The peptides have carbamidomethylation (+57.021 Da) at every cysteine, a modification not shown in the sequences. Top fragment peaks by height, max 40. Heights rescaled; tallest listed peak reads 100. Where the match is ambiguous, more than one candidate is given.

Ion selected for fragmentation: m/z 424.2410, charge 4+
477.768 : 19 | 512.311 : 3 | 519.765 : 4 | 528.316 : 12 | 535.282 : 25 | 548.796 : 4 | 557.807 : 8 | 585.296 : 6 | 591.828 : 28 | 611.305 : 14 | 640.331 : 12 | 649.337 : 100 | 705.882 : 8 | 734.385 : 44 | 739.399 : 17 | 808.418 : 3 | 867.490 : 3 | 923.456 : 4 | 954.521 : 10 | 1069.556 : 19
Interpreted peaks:
611.305  y5
739.399  y6
867.490  y7
954.521  y8
477.768  y8 2+
1069.556  y9
535.282  y9 2+
591.828  y10 2+
649.337  y11 2+
705.882  y12 2+
734.385  y13 2+
512.311  b5
640.331  y11-H2O 2+
Best candidate: IIGIDIDSKKYETAK (almost certain, 99%)
Modifications: none | Monoisotopic mass: 1692.9298 Da | Error: +3.0 ppm | Cleavages seen: 9 of 14 | Order not fixed by the main ion series: Y11-K15

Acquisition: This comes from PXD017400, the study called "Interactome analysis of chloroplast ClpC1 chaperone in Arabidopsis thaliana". Sample from Arabidopsis thaliana. Experimental condition: material: rosette leaf, StrepTactin affinity eluate. Protein digestion was performed with trypsin. The measurements were made on Q Exactive.